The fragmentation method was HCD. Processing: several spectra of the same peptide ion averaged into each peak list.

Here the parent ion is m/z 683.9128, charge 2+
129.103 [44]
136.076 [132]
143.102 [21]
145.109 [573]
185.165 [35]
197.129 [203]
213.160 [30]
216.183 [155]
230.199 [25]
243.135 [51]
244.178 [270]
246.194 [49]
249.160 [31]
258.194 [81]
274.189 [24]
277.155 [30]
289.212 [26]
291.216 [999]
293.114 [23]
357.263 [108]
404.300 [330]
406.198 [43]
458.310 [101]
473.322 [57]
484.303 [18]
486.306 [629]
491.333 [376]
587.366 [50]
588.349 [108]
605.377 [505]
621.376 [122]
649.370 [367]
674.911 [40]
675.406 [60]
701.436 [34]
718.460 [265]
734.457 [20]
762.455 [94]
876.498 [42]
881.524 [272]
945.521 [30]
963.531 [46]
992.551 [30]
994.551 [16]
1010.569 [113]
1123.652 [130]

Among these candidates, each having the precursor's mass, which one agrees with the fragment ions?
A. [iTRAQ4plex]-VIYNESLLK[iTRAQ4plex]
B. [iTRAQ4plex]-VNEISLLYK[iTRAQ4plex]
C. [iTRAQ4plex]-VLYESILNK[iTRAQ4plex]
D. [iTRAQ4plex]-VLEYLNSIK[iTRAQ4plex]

D, peptide [iTRAQ4plex]-VLEYLNSIK[iTRAQ4plex].

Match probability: 0.99
Ions assigned: immonium Y at 136.076, intact tag at 145.109, a1 at 216.183, LE internal at 243.135, b1 at 244.178, YL-CO internal at 249.160, y1-NH3 at 274.189, YL internal at 277.155, y1 at 291.216, EY internal at 293.114, b2 at 357.263, y2 at 404.300, LEY internal at 406.198, a3 at 458.310, y3-H2O at 473.322, b3 at 486.306, y3 at 491.333, y4-H2O at 587.366, y4-NH3 at 588.349, y4 at 605.377, a4 at 621.376, b4 at 649.370, p-H2O^2+ at 674.911, p-NH3^2+ at 675.406, y5-NH3 at 701.436, y5 at 718.460, a5 at 734.457, b5 at 762.455, b6 at 876.498, y6 at 881.524, b7-H2O at 945.521, b7 at 963.531, y7-H2O at 992.551, y7 at 1010.569, y8 at 1123.652